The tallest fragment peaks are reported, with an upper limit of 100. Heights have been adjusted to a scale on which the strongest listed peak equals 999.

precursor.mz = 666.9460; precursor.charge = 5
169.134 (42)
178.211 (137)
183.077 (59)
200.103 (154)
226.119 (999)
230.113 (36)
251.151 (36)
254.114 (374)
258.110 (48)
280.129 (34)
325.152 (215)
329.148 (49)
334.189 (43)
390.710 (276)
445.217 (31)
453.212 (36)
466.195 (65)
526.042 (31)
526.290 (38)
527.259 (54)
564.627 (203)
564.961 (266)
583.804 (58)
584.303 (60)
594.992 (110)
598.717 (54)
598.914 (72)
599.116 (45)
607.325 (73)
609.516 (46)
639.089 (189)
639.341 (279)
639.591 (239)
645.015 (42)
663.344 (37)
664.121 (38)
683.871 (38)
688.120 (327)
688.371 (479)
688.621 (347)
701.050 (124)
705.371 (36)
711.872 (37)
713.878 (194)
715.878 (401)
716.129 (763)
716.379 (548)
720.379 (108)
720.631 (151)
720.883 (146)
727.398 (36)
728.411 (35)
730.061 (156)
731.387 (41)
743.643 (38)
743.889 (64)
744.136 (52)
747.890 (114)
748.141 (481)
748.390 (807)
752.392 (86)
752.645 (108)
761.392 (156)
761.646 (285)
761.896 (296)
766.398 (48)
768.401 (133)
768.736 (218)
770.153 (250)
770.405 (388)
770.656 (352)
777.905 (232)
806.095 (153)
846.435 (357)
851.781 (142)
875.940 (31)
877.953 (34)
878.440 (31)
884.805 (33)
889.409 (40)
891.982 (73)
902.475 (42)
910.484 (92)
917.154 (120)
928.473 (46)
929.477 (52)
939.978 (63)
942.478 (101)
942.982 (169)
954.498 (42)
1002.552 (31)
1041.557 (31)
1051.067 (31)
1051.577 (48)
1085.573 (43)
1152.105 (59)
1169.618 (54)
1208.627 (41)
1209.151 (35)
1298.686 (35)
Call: N(-17.03)GVAQEPVHLDSPAIKHQFLLTGDTQGRYR
Probability: 70%
Competing matches: another sequence or form (30%)
Annotation:
226.119: a3
254.114: b3
325.152: b4
329.148: internal-AQE
334.189: internal-PVH
390.710: y6++
453.212: b5
527.259: y9++
564.627: y14+++
564.961: y14+++ M+1
583.804: y10++
584.303: y10++ M+1
607.325: y15+++
645.015: y16+++
663.344: prec-H2O^5
701.050: y18+++
705.371: y12-NH3++
713.878: y12++
730.061: y19+++
768.401: y20+++
768.736: y20+++ M+1
777.905: y13++
806.095: y21+++
846.435: y14++
851.781: y22+++
884.805: y23+++
910.484: y15++
917.154: y24+++
1002.552: y17++
1051.067: y18++
1051.577: y18++ M+1
1085.573: y19-H2O++
1152.105: y20++
1208.627: y21++

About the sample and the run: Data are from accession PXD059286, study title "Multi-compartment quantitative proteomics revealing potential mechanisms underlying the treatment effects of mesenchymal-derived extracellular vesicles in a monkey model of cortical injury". The sample was prepared from Macaca mulatta. Conditions of this sample: material: depleted plasma; health: cortical injury of primary motor cortex; time: 14 days after injury (before second infusion). Proteolysis was carried out with trypsin. Instrument: Orbitrap Fusion Lumos; fragmentation: HCD.